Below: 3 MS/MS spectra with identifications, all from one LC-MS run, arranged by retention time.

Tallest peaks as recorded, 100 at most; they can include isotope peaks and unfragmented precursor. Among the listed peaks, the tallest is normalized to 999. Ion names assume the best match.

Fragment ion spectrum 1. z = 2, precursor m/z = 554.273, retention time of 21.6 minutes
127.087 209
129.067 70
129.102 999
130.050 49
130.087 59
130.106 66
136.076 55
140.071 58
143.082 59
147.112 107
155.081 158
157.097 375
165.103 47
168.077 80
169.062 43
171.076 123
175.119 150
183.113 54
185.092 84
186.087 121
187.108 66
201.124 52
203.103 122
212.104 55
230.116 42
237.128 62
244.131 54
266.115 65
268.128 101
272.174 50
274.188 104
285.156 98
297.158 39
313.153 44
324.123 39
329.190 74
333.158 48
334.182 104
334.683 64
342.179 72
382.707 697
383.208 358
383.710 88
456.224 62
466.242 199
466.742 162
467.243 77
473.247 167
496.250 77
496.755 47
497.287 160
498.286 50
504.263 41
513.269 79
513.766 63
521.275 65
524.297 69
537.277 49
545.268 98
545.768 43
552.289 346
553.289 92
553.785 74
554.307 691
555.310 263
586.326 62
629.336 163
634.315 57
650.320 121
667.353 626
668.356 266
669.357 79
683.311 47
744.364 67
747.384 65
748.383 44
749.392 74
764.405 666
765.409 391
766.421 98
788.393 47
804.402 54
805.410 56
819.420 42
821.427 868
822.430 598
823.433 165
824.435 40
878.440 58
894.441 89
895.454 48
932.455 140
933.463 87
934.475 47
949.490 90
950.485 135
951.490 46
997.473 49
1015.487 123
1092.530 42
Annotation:
y1-H2O	129.102
y1-NH3	130.087
y1-H2O 13C	130.106
y1	147.112
b2-H2O	212.104
b2	230.116
y4	521.275
prec-H2O++	545.268
prec-H2O++ 13C	545.768
y5-CH4SO	586.326
y5	650.320
b6-H2O	683.311
y6	749.392
y7	878.440
Suggested sequence: QTEVENM(+15.99)IK, probability 90%
Calculated mass: 1106.5278 Da | Bonds covered: 5 of 8 | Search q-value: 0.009 | Order not fixed by the main ion series: Q1-T2, N6-I8

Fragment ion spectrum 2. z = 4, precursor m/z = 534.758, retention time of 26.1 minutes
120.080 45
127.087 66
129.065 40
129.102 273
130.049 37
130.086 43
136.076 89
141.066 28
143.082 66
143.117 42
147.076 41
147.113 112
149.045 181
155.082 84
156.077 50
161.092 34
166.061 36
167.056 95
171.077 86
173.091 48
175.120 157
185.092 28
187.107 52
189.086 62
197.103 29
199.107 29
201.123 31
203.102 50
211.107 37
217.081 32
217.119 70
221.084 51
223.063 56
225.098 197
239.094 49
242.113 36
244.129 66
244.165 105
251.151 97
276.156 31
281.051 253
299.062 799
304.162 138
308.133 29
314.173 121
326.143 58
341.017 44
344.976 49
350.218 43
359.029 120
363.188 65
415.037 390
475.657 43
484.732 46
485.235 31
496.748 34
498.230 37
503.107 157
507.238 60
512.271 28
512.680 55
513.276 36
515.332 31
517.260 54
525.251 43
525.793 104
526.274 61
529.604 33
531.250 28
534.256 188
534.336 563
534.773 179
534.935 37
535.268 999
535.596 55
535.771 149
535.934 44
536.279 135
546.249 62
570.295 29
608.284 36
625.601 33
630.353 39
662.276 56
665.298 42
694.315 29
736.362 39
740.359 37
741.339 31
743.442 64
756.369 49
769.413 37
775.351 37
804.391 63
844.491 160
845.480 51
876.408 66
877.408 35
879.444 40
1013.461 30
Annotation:
y1	175.120
b2	251.151
y2	304.162
b3	350.218
y8-H2O++	498.230
y8++	507.238
y10++	608.284
y5	662.276
y11++	665.298
b7	736.362
y6	775.351
y7	876.408
y7 13C	877.408
y8	1013.461
Suggested sequence: IHVQGSNANTTHTINEDER, probability 90%
Calculated mass: 2134.9992 Da | Bonds covered: 11 of 18 | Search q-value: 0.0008 | Order not fixed by the main ion series: I1-H2, Q4-N7, N15-D17

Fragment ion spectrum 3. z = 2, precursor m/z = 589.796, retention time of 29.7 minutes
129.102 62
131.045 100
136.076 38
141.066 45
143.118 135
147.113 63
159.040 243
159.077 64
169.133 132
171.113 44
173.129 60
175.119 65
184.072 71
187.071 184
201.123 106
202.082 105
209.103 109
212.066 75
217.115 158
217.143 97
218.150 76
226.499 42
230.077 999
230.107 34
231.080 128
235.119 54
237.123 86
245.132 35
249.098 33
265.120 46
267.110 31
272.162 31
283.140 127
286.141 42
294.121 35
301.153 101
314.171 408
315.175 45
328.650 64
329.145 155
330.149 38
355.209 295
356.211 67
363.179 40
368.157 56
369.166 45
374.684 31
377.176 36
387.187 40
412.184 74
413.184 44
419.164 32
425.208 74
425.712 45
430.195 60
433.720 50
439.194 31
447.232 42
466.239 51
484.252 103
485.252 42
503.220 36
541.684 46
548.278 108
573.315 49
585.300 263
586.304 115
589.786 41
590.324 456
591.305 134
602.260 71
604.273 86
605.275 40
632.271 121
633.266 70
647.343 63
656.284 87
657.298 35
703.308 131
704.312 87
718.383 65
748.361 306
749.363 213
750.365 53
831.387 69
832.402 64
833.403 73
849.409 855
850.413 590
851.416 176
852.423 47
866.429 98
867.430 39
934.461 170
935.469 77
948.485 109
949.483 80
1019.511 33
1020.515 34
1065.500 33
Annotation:
y1	175.119
b2	245.132
y4	447.232
y5	548.278
y6	647.343
y7	718.383
y8	833.403
y9	934.461
y9 13C	935.469
y10	1065.500
Suggested sequence: IMTDAVTGQSR, probability 90%
Calculated mass: 1177.5761 Da | Bonds covered: 8 of 10 | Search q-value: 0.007 | Order not fixed by the main ion series: G8-S10

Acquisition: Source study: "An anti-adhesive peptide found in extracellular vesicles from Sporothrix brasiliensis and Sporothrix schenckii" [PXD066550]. The sample was sourced from Sporothrix sp. The protease here was trypsin. Run on Orbitrap Exploris 480, fragmented with HCD.